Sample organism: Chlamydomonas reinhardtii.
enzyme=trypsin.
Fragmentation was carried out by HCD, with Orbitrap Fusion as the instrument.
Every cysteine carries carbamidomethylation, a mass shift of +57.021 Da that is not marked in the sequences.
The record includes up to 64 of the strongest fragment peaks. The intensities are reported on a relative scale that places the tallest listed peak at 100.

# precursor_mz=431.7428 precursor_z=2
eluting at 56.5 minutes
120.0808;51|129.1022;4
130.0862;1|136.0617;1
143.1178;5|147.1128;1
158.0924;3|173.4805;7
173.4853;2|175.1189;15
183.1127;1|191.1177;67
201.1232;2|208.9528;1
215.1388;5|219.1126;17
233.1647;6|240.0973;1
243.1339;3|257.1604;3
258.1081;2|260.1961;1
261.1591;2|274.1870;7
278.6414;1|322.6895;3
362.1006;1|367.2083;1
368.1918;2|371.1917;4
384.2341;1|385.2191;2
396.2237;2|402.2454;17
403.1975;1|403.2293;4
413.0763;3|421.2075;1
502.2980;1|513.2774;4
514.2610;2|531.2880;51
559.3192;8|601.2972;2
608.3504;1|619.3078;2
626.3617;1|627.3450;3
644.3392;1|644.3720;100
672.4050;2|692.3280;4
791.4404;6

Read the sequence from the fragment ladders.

The precursor's neutral mass is 861.471 Da, given m/z 431.7428 and charge 2+.

From a start of water plus a proton (19.018), the y ions read from the C-terminal end:
y1 175.1189: +156.1011 = R
y2 274.1870: +99.0681 = V
y3 402.2454: +128.0584 = Q
y4 531.2880: +129.0426 = E
y5 644.3720: +113.0840 = L/I
y6 791.4404: +147.0684 = F
Remainder from the last y ion to MH+: 71.04 = A

AFLEQVR is the matched peptide, and its calculated mass is 861.471 Da. The steps do not tell L from I, so the letters chosen there are not shown by the ladders.

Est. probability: 99%
Ion assignments:
120.0808  imm F
158.0924  y1-NH3
175.1189  y1
191.1177  a2
215.1388  internal-LE-CO
219.1126  b2
233.1647  internal-FL-CO
240.0973  internal-EQ-H2O
243.1339  internal-LE
257.1604  y2-NH3
258.1081  internal-EQ
261.1591  internal-FL
274.1870  y2
322.6895  y5^2
371.1917  internal-LEQ
384.2341  y3-H2O
385.2191  y3-NH3
396.2237  y6^2
402.2454  y3
513.2774  y4-H2O
514.2610  y4-NH3
531.2880  y4
626.3617  y5-H2O
627.3450  y5-NH3
644.3720  y5
791.4404  y6